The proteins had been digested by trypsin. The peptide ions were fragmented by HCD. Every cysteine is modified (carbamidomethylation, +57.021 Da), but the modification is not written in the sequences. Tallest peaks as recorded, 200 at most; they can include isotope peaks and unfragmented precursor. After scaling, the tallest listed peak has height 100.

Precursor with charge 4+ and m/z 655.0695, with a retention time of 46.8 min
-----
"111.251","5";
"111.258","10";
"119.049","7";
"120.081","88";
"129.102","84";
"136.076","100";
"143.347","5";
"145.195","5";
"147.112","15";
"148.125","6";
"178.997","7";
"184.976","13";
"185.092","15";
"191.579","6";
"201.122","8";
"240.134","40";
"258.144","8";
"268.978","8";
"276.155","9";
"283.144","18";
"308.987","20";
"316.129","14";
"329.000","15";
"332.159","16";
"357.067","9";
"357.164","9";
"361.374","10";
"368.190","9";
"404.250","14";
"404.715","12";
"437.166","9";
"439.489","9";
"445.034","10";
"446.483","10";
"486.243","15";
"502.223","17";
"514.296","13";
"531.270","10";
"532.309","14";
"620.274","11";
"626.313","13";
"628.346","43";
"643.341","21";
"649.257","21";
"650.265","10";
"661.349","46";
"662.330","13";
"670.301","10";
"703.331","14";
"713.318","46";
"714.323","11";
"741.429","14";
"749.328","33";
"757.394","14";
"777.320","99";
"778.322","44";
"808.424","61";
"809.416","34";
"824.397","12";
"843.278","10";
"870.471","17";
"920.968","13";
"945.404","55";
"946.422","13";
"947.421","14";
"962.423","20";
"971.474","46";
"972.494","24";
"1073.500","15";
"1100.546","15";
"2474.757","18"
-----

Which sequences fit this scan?
RDETM[Oxidation]QPAKPSFLEYFEQKEK (confidence 0.99)

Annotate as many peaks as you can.
y1+: 147.112
y2+: 276.155
y3+: 404.250
y4+: 532.309
y5+: 661.349
y6+: 808.424
y6++: 404.715
y7+: 971.474
y7++: 486.243
y15++: 920.968
b4+: 502.223
b5+: 649.257
b6+: 777.320
b8+: 945.404
b9+: 1073.500
b20+++: 824.397
y1-H2O+: 129.102
y2-H2O+: 258.144
y4-H2O+: 514.296
y5-H2O+: 643.341
y18-NH3++: 1100.546
b5-H2O++: 316.129
b6-CH4SO+: 713.318
a6+: 749.328
internal PS: 185.092
internal PSF: 332.159
internal PAKPSF: 628.346
immonium F: 120.081
immonium Y: 136.076
b5+ M+1: 650.265
b6-CH4SO+ M+1: 714.323
b6+ M+1: 778.322

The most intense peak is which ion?
m/z 136.076 represents immonium Y, namely the immonium ion of tyrosine.

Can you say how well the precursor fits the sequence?
Calc. m/z 655.0705, error -1.6 ppm.